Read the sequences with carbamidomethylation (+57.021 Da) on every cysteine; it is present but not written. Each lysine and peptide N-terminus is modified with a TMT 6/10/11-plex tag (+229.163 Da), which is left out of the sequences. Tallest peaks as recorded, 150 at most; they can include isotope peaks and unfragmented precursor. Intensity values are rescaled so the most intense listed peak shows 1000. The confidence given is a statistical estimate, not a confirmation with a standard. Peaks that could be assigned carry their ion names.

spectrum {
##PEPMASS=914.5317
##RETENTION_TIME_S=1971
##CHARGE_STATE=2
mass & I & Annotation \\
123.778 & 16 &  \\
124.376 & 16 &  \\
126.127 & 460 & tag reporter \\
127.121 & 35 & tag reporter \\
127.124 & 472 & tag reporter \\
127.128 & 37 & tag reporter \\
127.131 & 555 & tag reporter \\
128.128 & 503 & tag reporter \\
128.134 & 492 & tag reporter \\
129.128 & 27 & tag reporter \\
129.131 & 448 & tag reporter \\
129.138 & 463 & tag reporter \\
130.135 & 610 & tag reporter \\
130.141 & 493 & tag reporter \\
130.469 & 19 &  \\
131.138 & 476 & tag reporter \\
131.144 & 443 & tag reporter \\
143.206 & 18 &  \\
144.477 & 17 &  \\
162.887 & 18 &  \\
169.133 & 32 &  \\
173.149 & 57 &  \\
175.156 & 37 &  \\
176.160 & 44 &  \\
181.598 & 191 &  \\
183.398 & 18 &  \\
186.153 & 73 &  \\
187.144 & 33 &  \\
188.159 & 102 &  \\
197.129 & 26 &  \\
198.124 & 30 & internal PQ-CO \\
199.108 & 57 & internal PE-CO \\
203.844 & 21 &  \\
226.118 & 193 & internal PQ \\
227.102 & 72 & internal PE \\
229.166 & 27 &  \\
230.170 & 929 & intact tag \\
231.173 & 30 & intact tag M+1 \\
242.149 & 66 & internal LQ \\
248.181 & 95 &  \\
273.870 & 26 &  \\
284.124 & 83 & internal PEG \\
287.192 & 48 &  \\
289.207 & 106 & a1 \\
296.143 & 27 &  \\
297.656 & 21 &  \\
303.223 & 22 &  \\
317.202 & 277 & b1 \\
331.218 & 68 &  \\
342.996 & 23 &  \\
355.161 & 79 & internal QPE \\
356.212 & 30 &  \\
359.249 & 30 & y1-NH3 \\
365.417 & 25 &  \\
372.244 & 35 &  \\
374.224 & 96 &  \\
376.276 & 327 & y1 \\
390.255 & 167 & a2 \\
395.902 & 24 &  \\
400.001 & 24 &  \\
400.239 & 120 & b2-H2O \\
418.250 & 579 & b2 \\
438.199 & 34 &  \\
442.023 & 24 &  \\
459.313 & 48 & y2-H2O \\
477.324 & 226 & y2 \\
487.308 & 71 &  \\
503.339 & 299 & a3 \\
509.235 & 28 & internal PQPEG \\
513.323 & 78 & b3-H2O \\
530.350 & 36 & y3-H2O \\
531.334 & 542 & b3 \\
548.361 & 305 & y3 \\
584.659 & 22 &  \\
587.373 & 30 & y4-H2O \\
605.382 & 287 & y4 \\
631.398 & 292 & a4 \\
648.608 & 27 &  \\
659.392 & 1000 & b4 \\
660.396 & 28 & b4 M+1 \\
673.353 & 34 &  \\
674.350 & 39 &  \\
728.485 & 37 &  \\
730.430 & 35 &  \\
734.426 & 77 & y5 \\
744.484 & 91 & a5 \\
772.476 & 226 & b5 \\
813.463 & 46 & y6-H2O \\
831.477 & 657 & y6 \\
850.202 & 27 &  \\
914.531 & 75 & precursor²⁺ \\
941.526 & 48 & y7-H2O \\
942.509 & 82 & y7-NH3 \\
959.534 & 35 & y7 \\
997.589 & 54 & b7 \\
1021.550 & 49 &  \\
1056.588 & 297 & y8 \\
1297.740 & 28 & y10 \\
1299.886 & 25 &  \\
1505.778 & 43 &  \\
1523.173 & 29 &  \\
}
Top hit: STLQLPQPEGATK (0.99)
Calculated monoisotopic mass: 1827.0508 Da
Mass error: -1.0 ppm
Bonds covered: 12 of 12
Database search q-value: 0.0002
Source protein: Regulating synaptic membrane exocytosis protein 3 (Rims3, Q9JIR3)
Order not fixed by the main ion series: none

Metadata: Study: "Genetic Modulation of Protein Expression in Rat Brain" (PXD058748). The specimen is from Rattus norvegicus. Conditions of this sample: material: whole brain. Protein cleavage by trypsin. Fragmentation was carried out by HCD, with Orbitrap Fusion as the instrument.